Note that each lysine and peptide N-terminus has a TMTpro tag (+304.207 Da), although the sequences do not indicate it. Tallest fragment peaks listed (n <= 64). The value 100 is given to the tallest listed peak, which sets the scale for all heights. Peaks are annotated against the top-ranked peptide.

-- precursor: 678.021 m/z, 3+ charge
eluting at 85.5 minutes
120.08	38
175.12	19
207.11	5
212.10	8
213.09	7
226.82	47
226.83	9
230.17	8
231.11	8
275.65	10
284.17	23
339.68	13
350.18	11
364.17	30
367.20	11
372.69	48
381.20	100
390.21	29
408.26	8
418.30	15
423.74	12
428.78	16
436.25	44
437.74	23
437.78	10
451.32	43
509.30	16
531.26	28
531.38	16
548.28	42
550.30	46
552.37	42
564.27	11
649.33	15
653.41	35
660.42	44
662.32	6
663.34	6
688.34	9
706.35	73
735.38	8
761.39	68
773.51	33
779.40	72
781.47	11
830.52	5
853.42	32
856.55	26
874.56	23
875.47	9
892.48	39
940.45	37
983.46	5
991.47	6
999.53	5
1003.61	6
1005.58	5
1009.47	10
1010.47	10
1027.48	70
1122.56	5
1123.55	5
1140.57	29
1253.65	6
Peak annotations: 120.08 [imm F]; 175.12 [y1]; 408.26 [a1]; 436.25 [b1]; 531.26 [y4-NH3]; 548.28 [y4]; 550.30 [b2]; 649.33 [y5]; 688.34 [y6-H2O]; 706.35 [y6]; 761.39 [b4-H2O]; 779.40 [b4]; 853.42 [y7]; 892.48 [b5]; 940.45 [y8]; 1005.58 [b6]; 1009.47 [y9-H2O]; 1010.47 [y9-H2O isotope]; 1027.48 [y9]; 1122.56 [y10-H2O]; 1123.55 [y10-NH3]; 1140.57 [y10]; 1253.65 [y11]
Top hit: MNQTLLSSFGTPFER (high, 99%)
Chemical formula: C84[13C]7H143N21[15N]2O27S | Share of listed intensity explained: 47% | Neutral mass: 2031.041 Da

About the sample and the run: Proteins were proteolysed with trypsin. Instrument | Orbitrap Fusion Lumos.